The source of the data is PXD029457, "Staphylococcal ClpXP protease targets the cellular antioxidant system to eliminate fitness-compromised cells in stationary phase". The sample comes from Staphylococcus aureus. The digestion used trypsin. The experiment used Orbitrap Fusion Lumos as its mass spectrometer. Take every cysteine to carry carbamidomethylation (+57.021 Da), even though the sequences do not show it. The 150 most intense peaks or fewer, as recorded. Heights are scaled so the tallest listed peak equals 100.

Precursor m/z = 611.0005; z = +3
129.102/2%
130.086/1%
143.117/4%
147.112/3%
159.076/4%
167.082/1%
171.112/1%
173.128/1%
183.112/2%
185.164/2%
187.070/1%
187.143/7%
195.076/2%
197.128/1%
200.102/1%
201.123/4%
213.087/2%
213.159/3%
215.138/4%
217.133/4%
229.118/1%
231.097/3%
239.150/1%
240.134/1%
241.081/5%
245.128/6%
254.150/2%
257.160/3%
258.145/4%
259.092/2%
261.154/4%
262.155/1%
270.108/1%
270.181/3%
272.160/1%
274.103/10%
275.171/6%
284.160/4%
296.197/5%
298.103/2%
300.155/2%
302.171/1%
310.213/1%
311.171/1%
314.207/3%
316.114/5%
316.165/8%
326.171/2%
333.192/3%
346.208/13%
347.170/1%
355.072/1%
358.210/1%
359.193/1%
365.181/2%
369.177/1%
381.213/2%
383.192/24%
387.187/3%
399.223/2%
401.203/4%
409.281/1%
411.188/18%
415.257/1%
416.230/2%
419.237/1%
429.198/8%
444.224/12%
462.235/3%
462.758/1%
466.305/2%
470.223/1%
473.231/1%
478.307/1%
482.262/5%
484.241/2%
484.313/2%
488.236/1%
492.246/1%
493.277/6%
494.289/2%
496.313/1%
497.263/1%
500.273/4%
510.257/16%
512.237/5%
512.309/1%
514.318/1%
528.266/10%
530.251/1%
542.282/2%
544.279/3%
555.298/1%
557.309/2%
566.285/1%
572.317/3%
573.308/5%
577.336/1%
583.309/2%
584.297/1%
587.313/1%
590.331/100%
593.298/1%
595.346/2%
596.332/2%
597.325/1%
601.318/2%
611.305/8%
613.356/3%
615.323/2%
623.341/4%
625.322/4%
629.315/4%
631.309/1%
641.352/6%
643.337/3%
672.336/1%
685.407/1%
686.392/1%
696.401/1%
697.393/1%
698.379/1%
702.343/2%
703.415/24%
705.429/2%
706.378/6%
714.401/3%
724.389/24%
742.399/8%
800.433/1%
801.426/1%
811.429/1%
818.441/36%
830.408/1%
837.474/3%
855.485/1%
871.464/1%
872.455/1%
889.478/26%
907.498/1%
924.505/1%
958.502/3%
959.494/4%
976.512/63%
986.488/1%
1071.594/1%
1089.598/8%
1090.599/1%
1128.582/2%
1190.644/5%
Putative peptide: EEGIVLTISADLPFAQK
Estimated confidence: 99%
Theoretical neutral mass: 1829.9775 Da
Explained intensity: 78%
From protein: Thiol peroxidase (tpx, P66954)
Measured neutral mass: 1829.980 Da
Identified fragments: y1 (147.112), y2 (275.171), y3 (346.208), y4 (493.277), y5 (590.331), y6 (703.415), y7 (818.441), y8 (889.478), y9 (976.512), y10 (1089.598), y11 (1190.644), b2 (259.092), b3 (316.114), b4 (429.198), b5 (528.266), b6 (641.352), b7 (742.399), b8 (855.485), b11 (1128.582), y1-18 (129.102), y1-17 (130.086), y2-18 (257.160), y2-17 (258.145), y5-17 (573.308), y6-17 (686.392), y7-18 (800.433), y8-18 (871.464), y8-17 (872.455), y9-18 (958.502), y10-18 (1071.594), y11-17^2 (587.313), b2-18 (241.081), b3-18 (298.103), b4-18 (411.188), b5-18 (510.257), b6-18 (623.341), b7-18 (724.389), b8-18 (837.474), b9-18 (924.505), a2 (231.097), a4 (401.203), a5 (500.273), a6 (613.356), a7 (714.401), GI-28 internal (143.117), SA internal (159.076), GI internal (171.112), IS-28 internal (173.128), IS-18 internal (183.112), IV-28 internal (185.164), EG internal (187.070), LT-28 internal (187.143), LT-18 internal (197.128), AQ internal (200.102), IS internal (201.123), IV internal (213.159), LT internal (215.138), PF-28 internal (217.133), DL internal (229.118), PF internal (245.128), ISA-18 internal (254.150), GIV internal (270.181), ISA internal (272.160), SAD internal (274.103), TIS-18 internal (284.160), VLT-18 internal (296.197), EGI internal (300.155), TIS internal (302.171), VLT internal (314.207), PFA internal (316.165), DLP internal (326.171), FAQ internal (347.170), LPF internal (358.210), ISAD internal (387.187), EGIV internal (399.223), LTIS internal (415.257), PFAQ internal (444.224), y10 iso1 (1090.599)